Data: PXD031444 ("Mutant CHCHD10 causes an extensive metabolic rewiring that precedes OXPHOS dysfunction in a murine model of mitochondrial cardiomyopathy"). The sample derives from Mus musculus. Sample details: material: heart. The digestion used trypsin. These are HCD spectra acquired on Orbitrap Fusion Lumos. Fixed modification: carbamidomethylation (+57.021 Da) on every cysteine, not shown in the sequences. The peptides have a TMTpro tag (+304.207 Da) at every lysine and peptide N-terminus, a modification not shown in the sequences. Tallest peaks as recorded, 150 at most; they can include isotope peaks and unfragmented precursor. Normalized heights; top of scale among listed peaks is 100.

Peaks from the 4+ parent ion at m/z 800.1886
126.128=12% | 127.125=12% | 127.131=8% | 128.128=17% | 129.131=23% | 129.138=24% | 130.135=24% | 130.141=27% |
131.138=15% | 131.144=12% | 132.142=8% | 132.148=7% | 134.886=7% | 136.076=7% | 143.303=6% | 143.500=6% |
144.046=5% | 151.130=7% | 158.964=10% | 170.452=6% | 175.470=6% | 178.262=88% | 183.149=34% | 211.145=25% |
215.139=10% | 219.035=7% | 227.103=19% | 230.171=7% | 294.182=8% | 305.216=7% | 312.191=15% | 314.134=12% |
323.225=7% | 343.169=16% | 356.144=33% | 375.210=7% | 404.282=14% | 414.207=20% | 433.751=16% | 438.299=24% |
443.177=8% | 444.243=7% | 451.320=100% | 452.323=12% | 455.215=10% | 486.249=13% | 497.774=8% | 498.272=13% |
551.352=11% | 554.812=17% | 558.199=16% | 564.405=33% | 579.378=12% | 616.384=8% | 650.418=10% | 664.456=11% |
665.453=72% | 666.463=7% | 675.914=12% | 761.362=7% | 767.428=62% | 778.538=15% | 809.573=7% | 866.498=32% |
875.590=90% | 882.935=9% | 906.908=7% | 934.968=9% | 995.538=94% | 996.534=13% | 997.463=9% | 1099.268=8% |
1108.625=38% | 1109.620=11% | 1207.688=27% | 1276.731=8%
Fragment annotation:
451.320  y1 +K
564.405  y2 +L
665.453  y3 +T
778.538  y4 +I
875.590  y5 +P
438.299  y5++
404.282  b1 +V
551.352  b2 +F
767.428  b4 +SE
866.498  b5 +V
995.538  b6 +E
1108.625  b7 +L
1207.688  b8 +V
183.149  internal PI-CO
211.145  internal PI
215.139  internal IT
227.103  internal PE
294.182  internal PIT-H2O
312.191  internal PIT
314.134  internal SPE
356.144  internal PEE
443.177  internal SPEE
455.215  internal PEEV
305.216  tag ion
126.128  tag reporter
127.125  tag reporter
127.131  tag reporter
128.128  tag reporter
129.131  tag reporter
129.138  tag reporter
130.135  tag reporter
130.141  tag reporter
131.138  tag reporter
131.144  tag reporter
132.142  tag reporter
132.148  tag reporter
452.323  y1 M+1
996.534  b6 M+1
1109.620  b7 M+1
Likeliest peptide: VFSEVELVSNNMQSPEEVPITLK [0.99]
Elemental formula: C130[13C]14H235N29[15N]4O45S
Precursor mass error: +2.1 ppm
Share of listed intensity explained: 71%
Cleavages seen: 12 of 22
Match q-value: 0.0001
From protein: Dipeptidase 1 (Dpep1, P31428)
Protein's organism: Mus musculus